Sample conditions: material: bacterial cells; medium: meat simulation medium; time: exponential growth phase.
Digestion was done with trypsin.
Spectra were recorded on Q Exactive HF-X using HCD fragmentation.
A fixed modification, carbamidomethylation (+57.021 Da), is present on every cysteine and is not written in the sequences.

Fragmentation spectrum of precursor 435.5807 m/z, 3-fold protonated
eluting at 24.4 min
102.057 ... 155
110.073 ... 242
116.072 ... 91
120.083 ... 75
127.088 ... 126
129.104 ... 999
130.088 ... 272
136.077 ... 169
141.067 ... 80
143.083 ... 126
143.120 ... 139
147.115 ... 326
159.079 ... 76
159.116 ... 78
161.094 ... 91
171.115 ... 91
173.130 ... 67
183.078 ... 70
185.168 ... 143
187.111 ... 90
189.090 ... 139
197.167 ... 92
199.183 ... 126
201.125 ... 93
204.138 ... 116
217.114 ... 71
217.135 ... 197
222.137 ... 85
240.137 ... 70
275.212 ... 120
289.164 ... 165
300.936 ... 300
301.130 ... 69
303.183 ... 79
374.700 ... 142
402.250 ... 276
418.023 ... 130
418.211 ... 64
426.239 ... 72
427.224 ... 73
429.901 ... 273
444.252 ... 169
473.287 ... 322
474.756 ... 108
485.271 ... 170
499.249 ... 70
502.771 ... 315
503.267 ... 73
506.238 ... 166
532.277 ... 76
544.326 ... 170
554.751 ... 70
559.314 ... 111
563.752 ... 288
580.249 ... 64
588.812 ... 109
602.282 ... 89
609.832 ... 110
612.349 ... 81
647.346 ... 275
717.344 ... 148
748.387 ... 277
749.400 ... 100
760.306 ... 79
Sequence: KIDSLTDEQKK - 99%
Calculated mass: 1303.6983 Da
Mass error: +16.8 ppm
Share of listed intensity explained: 36%
Bonds covered: 8 of 10
Protein: ABC transporter domain-containing protein (RAK27_01155, A0AAW9JU97)
Position in protein: 103-113
Measured neutral mass: 1303.720 Da
Fragment assignments: 102.06 -> imm. E, 129.10 -> y1-H2O, 130.09 -> y1-NH3, 147.12 -> y1, 275.21 -> y2, 374.70 -> y6++, 426.24 -> b4-H2O, 427.22 -> b4-NH3, 429.90 -> precursor-NH3+++, 444.25 -> b4, 474.76 -> y8++, 532.28 -> y9++, 588.81 -> y10++, 647.35 -> y5, 748.39 -> y6